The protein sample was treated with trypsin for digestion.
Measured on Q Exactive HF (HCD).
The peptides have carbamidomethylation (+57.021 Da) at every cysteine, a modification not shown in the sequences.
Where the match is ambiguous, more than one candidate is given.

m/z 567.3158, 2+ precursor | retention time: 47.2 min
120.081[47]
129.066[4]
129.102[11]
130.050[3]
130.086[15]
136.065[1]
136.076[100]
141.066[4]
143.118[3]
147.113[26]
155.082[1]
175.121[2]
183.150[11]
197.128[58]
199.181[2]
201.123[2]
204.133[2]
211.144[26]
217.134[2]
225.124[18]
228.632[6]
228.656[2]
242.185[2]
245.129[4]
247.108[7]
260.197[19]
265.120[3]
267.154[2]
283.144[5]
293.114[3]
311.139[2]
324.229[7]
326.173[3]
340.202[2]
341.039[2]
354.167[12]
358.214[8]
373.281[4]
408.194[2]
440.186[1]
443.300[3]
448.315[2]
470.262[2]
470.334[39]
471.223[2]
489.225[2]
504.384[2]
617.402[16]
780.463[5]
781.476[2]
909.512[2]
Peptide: [-17.0265]-QLEYFPLIK
Match probability: 65%
Not ruled out: [-17.0265]-QIEYFPLIK (confidence 30%)
I/L variants: identical fragment masses.
Explained peaks (best match): 147.113: y1 | 260.197: y2 | 373.281: y3 | 470.334: y4 | 617.402: y5 | 780.463: y6 | 909.512: y7 | 225.124: b2 | 354.167: b3 | 129.102: y1-18 | 130.086: y1-17 | 242.185: y2-18 | 197.128: a2 | 326.173: a3 | 183.150: int(PL-28) | 211.144: int(PL) | 217.134: int(FP-28) | 245.129: int(FP) | 265.120: int(EY-28) | 283.144: int(YF-28) | 293.114: int(EY) | 311.139: int(YF) | 324.229: int(PLI) | 358.214: int(FPL) | 408.194: int(YFP) | 120.081: imm. F | 136.076: imm. Y